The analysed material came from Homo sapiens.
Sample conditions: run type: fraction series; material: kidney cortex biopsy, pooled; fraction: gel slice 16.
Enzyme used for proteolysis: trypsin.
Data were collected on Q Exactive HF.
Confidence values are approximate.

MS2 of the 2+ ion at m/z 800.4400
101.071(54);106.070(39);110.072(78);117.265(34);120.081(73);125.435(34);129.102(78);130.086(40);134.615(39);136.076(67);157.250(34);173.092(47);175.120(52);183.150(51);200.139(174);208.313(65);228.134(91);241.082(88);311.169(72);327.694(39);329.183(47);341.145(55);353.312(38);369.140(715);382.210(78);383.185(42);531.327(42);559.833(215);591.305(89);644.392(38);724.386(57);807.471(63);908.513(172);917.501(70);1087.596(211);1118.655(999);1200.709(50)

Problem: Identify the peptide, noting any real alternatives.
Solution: (-17.03)-QEQIPLTYIVEKR
Confidence: firm
Runners-up: none found

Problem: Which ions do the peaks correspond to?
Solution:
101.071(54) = Q immonium;106.070(39) = ?;110.072(78) = ?;117.265(34) = ?;120.081(73) = ?;125.435(34) = ?;129.102(78) = ?;130.086(40) = ?;134.615(39) = ?;136.076(67) = Y immonium;157.250(34) = ?;173.092(47) = ?;175.120(52) = y1;183.150(51) = ?;200.139(174) = ?;208.313(65) = ?;228.134(91) = ?;241.082(88) = b2;311.169(72) = ?;327.694(39) = ?;329.183(47) = ?;341.145(55) = a3;353.312(38) = ?;369.140(715) = b3;382.210(78) = ?;383.185(42) = ?;531.327(42) = y4;559.833(215) = y9^2;591.305(89) = ?;644.392(38) = ?;724.386(57) = ?;807.471(63) = y6;908.513(172) = y7;917.501(70) = ?;1087.596(211) = ?;1118.655(999) = y9;1200.709(50) = ?

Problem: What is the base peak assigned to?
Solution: The ion y9 accounts for m/z 1118.655: the last 9 residues (PLTYIVEKR), charge 1+.

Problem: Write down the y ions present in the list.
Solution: y1, y4, y6, y7 and y9.